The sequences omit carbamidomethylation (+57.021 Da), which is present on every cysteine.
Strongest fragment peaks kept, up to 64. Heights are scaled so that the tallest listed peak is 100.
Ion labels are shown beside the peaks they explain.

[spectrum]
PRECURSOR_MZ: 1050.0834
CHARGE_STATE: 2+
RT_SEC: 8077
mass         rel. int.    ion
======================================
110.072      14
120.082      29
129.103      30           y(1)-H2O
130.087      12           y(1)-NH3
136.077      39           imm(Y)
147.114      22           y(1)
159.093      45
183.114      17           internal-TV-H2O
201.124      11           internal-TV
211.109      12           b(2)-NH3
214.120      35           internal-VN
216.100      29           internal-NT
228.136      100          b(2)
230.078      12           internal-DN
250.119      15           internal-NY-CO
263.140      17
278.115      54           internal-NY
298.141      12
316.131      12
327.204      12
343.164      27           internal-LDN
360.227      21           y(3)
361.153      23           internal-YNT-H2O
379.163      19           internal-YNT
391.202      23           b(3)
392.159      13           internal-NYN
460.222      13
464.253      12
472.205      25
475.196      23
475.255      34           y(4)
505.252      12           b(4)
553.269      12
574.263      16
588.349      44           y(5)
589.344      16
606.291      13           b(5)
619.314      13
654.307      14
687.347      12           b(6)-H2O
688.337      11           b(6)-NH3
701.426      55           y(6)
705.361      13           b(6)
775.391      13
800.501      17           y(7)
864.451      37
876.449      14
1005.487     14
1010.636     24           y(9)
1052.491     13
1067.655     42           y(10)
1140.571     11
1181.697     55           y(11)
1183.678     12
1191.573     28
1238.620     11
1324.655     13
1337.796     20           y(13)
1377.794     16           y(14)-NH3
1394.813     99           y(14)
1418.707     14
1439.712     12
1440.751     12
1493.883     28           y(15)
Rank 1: INYNTVGGVNGPLVILDNVK
Est. probability: 99%
Mods: none; Formula: C94H155N25O29; Monoisotopic mass: 2098.1423 Da; Precursor mass error: +4.8 ppm; Cleavages seen: 15 of 19; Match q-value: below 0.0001; Protein: V-type proton ATPase subunit B (VMA2, Q59PT0); Organism: Candida albicans; Observed mass: 2098.152 Da; Residues whose order the peaks leave open: I1-N2, G8-V9, P12-L13, N18-V19

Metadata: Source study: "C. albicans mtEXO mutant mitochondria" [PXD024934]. organism=Candida albicans. Sample conditions: material: isolated mitochondria; extract: FASP trypsin digest. The digest was prepared with trypsin. The measurements used LTQ Orbitrap Elite as the mass spectrometer and HCD for fragmentation.